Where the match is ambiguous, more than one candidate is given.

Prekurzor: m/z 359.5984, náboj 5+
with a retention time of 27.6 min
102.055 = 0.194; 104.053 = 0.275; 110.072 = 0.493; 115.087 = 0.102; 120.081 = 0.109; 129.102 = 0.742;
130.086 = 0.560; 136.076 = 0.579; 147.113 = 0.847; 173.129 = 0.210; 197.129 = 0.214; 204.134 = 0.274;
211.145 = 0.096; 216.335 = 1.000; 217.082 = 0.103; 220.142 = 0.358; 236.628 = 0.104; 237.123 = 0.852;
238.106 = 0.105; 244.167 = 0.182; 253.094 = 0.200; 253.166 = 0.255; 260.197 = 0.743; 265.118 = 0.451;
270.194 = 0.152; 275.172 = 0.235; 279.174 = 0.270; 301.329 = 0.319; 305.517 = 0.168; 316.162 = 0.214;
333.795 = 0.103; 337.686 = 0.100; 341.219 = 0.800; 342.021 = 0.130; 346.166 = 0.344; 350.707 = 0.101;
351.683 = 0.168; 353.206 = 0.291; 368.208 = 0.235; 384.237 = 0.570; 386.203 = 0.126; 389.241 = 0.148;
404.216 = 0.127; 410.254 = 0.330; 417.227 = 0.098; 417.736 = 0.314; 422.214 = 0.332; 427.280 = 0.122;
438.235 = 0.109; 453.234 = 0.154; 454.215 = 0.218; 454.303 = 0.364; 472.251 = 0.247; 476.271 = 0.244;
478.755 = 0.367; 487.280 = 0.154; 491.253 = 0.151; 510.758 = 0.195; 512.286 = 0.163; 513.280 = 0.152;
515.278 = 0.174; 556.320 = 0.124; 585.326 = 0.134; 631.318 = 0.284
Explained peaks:
* 147.113 = y1
* 260.197 = y2
* 512.286 = y4
* 270.194 = b2
* 384.237 = b3
* 515.278 = b4
* 129.102 = y1-H2O
* 130.086 = y1-NH3
* 253.166 = b2-NH3
* 487.280 = a4
* 104.053 = Imm-M
* 110.072 = Imm-H
Possible peptides:
- LRNMLIRTHM[+15.9949]HDLK [0.85]
- anything else [0.15]
Modified residues: oxidation on M10 | Monoisotopic mass: 1792.9553 Da | Error: +0.2 ppm | Backbone bonds with an ion: 6 of 13

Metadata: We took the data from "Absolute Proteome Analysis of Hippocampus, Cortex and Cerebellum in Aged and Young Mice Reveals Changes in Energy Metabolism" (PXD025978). Species sampled: Mus musculus. Conditions of this sample: strain: C57BL/10J; extract: SDS lysate, MED FASP LysC and trypsin digest. The proteins were cleaved with trypsin. The spectra come from Q Exactive HF, and fragmentation was by HCD.